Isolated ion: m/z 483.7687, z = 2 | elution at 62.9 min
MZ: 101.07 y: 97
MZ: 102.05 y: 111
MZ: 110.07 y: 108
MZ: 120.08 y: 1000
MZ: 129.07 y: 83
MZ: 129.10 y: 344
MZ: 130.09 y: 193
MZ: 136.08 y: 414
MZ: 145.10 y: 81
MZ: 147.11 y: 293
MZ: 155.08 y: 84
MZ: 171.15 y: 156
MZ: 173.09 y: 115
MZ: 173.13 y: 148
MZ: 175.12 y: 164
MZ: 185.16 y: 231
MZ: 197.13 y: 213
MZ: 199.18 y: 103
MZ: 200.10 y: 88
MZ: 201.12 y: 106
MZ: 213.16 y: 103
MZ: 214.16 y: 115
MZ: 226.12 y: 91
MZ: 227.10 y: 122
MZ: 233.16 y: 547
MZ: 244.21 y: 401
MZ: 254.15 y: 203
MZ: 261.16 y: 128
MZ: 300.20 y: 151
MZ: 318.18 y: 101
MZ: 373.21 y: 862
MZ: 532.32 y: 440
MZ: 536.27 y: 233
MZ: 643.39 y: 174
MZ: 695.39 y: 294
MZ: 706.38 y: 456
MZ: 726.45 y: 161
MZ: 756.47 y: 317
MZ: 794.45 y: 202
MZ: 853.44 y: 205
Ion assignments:
147.11 → y(1)
373.21 → y(3)
536.27 → y(4)
706.38 → y(6)
853.44 → y(7)
261.16 → b(2)
318.18 → b(3)
129.10 → y(1)-H2O
130.09 → y(1)-NH3
233.16 → a(2)
227.10 → internal PE
102.05 → immonium E
120.08 → immonium F
136.08 → immonium Y
Best hit: LFGIYPEK
ID confidence: 99%
Modified residues: none
Elemental formula: C48H71N9O12
Explained intensity: 53%
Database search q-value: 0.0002
Measured neutral mass: 965.523 Da
Order taken from the database: P6-E7

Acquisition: Sample species: Entamoeba histolytica HM-1:IMSS. Experimental condition: strain: HM-1:IMSS; material: trophozoites; genotype: HA-EhRacM overexpression; treatment: DSP crosslinking; medium: BIS medium; extract: anti-HA co-immunoprecipitation eluate. The peptides result from digestion with trypsin. The measurements were made on Orbitrap Fusion Lumos.